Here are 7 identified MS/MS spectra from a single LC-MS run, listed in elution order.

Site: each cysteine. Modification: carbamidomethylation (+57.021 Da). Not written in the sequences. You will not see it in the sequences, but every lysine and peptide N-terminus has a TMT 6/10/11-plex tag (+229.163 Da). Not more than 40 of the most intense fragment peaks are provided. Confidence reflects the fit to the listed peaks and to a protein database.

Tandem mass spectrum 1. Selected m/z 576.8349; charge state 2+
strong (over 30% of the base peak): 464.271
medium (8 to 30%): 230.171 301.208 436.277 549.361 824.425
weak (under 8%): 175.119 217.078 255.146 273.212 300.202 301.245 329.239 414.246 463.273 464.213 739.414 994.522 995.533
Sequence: VPSPEAAPR [highly likely]
Molecular formula: C48[13C]4H86N13[15N]O15
Explained intensity: 17%
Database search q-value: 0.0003
Observed mass: 1151.655 Da
Matched peaks: y(1) = 175.119 | cleaved tag = 230.171 | y(2)-NH3 = 255.146 | a(1) = 301.245 | b(1) = 329.239 | y(4) = 414.246 | b(5) = 739.414 | y(8) = 824.425

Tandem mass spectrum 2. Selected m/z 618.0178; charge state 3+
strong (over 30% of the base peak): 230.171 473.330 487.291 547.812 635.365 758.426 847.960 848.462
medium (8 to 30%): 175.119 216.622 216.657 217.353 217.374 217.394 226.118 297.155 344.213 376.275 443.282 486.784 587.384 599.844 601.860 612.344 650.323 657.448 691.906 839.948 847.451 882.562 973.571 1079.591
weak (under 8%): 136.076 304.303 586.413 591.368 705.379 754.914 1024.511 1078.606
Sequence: NVLSDSKPAGYSR [highly likely]
Molecular formula: C75[13C]8H136N20[15N]2O25
Explained intensity: 30%
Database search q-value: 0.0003
Observed mass: 1851.032 Da
Matched peaks: immonium Y = 136.076 | y(1) = 175.119 | int. PAG = 226.118 | cleaved tag = 230.171 | b(1) = 344.213 | b(2) = 443.282 | y(8) 2+ = 547.812 | b(7) 2+ = 601.860 | precursor-NH3 3+ = 612.344 | y(6) = 650.323 | y(11) 2+ = 705.379 | y(12) 2+ = 754.914 | b(5) = 758.426

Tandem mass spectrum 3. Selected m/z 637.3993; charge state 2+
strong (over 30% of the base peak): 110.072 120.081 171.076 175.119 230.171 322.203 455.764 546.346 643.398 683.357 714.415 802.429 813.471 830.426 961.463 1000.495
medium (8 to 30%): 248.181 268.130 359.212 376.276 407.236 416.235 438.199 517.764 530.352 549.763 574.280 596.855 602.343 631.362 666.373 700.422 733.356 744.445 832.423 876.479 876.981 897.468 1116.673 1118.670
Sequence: ASVSGIPGK [highly likely]
Molecular formula: C51[13C]8H102N12[15N]2O16
Explained intensity: 12%
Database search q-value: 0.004
Observed mass: 1272.784 Da
Matched peaks: cleaved tag = 230.171 | y(1) = 376.276 | y(3) = 530.352 | b(5) = 631.362 | b(6) = 744.445

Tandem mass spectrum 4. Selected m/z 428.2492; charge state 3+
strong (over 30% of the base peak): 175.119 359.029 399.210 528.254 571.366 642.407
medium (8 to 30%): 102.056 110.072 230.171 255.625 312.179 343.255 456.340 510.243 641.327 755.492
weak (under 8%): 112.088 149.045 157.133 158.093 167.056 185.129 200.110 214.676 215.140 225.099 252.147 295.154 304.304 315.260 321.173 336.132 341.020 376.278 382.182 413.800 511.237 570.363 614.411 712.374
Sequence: LIDALESHR [almost certain]
Molecular formula: C53[13C]4H96N15[15N]O17
Explained intensity: 84%
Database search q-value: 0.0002
Observed mass: 1281.726 Da
Matched peaks: immonium E = 102.056 | immonium H = 110.072 | immonium R-NH3 = 112.088 | int. AL-CO = 157.133 | y(1)-NH3 = 158.093 | y(1) = 175.119 | int. AL = 185.129 | y(3) 2+ = 200.110 | int. SH = 225.099 | cleaved tag = 230.171 | y(4)-H2O 2+ = 255.625 | y(2)-NH3 = 295.154 | y(2) = 312.179 | a(1) = 315.260 | y(5) 2+ = 321.173 | b(1) = 343.255 | y(3)-NH3 = 382.182 | y(3) = 399.210 | b(2) = 456.340 | y(4)-H2O = 510.243 | y(4) = 528.254 | b(3) = 571.366 | a(4) = 614.411 | b(4) = 642.407 | y(6) = 712.374 | b(5) = 755.492

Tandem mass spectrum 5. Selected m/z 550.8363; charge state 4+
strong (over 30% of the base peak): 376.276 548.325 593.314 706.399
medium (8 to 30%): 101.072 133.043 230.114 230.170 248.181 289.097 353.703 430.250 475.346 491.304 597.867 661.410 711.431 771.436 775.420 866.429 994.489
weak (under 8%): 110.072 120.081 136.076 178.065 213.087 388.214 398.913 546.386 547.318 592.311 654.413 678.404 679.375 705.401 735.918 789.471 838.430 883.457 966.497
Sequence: APQEKEESLALAVK [highly likely]
Molecular formula: C90[13C]12H173N20[15N]3O29
Explained intensity: 16%
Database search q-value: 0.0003
Observed mass: 2199.316 Da
Matched peaks: immonium Q = 101.072 | cleaved tag = 230.170 | y(1) = 376.276 | y(2) = 475.346 | y(3) = 546.386 | b(8) 2+ = 679.375 | b(9) 2+ = 735.918 | b(10) 2+ = 771.436

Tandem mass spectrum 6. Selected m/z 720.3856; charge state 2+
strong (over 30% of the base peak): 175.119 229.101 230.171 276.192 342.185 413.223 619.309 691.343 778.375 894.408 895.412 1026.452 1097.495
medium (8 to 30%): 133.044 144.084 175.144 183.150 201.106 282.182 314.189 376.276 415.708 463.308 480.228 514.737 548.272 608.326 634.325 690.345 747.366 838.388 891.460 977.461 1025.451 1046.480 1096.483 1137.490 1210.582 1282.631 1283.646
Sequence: ISWDMDSK [highly likely]
Molecular formula: C58[13C]8H104N12[15N]2O19S
Explained intensity: 14%
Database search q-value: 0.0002
Observed mass: 1438.757 Da
Matched peaks: cleaved tag = 230.171 | y(1) = 376.276 | y(2) = 463.308 | b(6) = 977.461 | b(7)-H2O = 1046.480 | y(7) = 1097.495

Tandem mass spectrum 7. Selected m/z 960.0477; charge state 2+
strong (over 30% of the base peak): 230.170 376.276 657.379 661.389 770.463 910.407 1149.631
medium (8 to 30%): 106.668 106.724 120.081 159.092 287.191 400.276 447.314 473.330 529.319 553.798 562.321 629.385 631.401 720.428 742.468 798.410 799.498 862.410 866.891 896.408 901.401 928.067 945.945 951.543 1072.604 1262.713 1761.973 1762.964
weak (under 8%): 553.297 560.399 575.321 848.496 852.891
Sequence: GLEQIPGFQCLAK [almost certain]
Molecular formula: C81[13C]8H145N19[15N]2O23S
Explained intensity: 57%
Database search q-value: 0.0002
Observed mass: 1918.081 Da
Matched peaks: immonium F = 120.081 | cleaved tag = 230.170 | b(1) = 287.191 | y(1) = 376.276 | b(2) = 400.276 | y(2) = 447.314 | b(3) = 529.319 | y(3) = 560.399 | y(8) 2+ = 575.321 | a(4) = 629.385 | b(4) = 657.379 | y(4) = 720.428 | a(5) = 742.468 | b(5) = 770.463 | y(5) = 848.496 | y(8) = 1149.631 | y(9) = 1262.713

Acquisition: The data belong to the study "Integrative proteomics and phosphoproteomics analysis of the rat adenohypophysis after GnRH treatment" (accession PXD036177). The sample was obtained from Rattus norvegicus. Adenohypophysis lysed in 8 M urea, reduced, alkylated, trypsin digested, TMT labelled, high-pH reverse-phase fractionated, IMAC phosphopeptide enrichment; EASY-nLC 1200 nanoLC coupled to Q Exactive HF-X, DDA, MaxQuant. Proteolysis was carried out with trypsin. Fragmentation used: HCD.